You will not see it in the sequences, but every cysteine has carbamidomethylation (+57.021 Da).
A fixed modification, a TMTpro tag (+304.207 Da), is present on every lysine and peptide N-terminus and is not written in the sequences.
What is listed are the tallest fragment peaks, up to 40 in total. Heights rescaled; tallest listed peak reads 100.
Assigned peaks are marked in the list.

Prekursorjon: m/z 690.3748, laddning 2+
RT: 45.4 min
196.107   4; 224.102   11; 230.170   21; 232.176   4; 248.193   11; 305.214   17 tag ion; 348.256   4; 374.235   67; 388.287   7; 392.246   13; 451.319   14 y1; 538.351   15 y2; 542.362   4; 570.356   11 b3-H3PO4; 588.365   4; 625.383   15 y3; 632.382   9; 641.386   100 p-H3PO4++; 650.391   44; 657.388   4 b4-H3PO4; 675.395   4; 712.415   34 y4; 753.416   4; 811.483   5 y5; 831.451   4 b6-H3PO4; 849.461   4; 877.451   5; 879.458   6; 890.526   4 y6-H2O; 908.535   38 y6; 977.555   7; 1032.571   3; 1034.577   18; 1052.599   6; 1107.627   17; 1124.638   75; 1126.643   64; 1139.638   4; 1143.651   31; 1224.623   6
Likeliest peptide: S(ph)PVSSSK, 99%
Mods: phosphorylation on S1 | Molecular formula: C44[13C]14H101N10[15N]4O21P | Calculated monoisotopic mass: 1378.7354 Da | Error: -0.3 ppm | Intensity explained: 36% | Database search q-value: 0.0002 | Observed mass: 1378.735 Da | Order taken from the database: none

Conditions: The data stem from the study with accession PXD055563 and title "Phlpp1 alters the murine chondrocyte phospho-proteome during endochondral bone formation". The biological material was derived from Mus musculus. Experimental condition: material: chondrocytes; extract: phosphopeptide enriched (Fe-NTA); fraction: 09. Protein digestion was performed with trypsin. Which instrument? Orbitrap Fusion Lumos.